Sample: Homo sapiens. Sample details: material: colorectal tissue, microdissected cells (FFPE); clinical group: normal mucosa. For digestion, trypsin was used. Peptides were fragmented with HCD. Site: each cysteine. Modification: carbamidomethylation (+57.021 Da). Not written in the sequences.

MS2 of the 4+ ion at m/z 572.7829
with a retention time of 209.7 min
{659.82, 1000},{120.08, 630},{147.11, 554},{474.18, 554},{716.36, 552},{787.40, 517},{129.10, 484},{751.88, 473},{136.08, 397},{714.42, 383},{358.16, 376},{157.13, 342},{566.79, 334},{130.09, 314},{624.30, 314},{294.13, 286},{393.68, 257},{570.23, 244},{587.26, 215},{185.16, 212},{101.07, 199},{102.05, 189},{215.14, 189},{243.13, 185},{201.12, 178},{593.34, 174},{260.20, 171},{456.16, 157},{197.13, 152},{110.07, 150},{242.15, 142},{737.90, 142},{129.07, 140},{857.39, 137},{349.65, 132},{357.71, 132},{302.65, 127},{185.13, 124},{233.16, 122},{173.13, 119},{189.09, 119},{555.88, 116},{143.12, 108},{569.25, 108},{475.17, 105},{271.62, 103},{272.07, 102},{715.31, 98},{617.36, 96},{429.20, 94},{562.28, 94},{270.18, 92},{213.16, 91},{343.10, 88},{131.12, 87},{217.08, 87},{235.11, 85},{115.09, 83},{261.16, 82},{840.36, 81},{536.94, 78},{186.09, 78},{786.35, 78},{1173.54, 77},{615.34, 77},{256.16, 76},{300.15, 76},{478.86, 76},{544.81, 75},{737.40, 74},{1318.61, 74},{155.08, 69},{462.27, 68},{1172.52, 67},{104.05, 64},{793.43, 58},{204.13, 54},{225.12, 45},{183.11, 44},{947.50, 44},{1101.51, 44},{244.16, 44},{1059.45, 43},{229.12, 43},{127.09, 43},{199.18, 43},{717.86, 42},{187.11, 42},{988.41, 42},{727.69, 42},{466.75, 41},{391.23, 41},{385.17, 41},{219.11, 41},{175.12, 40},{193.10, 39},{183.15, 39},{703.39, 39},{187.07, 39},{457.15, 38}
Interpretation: QCANLQAAIADAEQRGEMALK
ID confidence: 0.99
Mods: only the fixed ones
Chemical formula: C93H158N30O33S2
Theoretical neutral mass: 2287.1049 Da
Share of listed intensity explained: 52%
Bonds covered: 12 of 20
Observed mass: 2287.102 Da
Stretches of unproven order: Q1-N4, A12-E13, Q14-E17, M18-A19
Explained peaks:
m/z 659.82: y12^2
m/z 147.11: y1
m/z 474.18: b4
m/z 716.36: y13^2
m/z 787.40: y15^2
m/z 129.10: y1-H2O
m/z 751.88: y14^2
m/z 157.13: internal-AI-CO
m/z 566.79: y10^2
m/z 130.09: y1-NH3
m/z 624.30: y11^2
m/z 570.23: b5-NH3
m/z 587.26: b5
m/z 101.07: a1
m/z 102.05: imm(E)
m/z 260.20: y2
m/z 456.16: b4-H2O
m/z 242.15: internal-LQ
m/z 857.39: b8
m/z 185.13: internal-AI
m/z 569.25: b5-H2O
m/z 272.07: b2-NH3
m/z 715.31: b6
m/z 343.10: b3-NH3
m/z 840.36: b8-NH3
m/z 186.09: internal-AN
m/z 786.35: b7
m/z 256.16: internal-AAI
m/z 300.15: internal-IAD
m/z 462.27: y4
m/z 104.05: imm(M)
m/z 466.75: y8^2
m/z 187.07: internal-AD
m/z 457.15: b4-NH3